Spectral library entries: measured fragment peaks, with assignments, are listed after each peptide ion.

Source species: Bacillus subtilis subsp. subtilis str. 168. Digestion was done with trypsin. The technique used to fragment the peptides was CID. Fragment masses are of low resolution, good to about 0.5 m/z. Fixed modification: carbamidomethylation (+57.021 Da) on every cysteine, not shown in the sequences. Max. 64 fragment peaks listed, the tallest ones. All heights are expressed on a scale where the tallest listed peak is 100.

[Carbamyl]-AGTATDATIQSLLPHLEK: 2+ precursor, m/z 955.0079
326.2 5 b4-H2O
389.3 7 y3
526.4 6 y4
560.3 6 b6
605.5 6 y5-H2O
623.4 100 y5
624.4 28 y5 isotope
631.4 5 b7
714.4 18 b8-H2O
715.4 5 b8-H2O isotope
718.5 6 y6-H2O
732.3 9 b8
736.5 28 y6
737.5 10 y6 isotope
783.6 6 y14 2+
809.7 5
810.6 6
826.5 5
827.5 37 b9-H2O
828.5 12 b9-H2O isotope
845.4 8 b9
849.6 10 y7
850.6 5 y7 isotope
898.0 13 y17 2+
898.7 14
912.5 5
915.3 5
920.4 8
924.4 17
925.2 14
927.5 5
933.8 69
934.5 6
936.6 30 y8
937.7 30
938.6 6
940.5 13
1040.8 22
1042.6 5 b11-H2O
1043.5 5 b11-NH3
1047.7 15
1048.9 9
1060.7 8
1064.6 31 y9
1065.7 13 y9 isotope
1090.5 12
1104.1 11
1146.9 24
1154.9 10
1155.7 14 b12-H2O
1172.8 7
1177.8 24 y10
1178.8 10 y10 isotope
1253.5 5
1269.7 5 b13-NH3
1278.8 22 y11
1279.8 13 y11 isotope
1286.6 5 b13
1349.9 10 y12
1350.9 8 y12 isotope
1465.9 6
1521.1 5
1634.0 6 b16
1763.0 6 b17
Confidence: high, 85%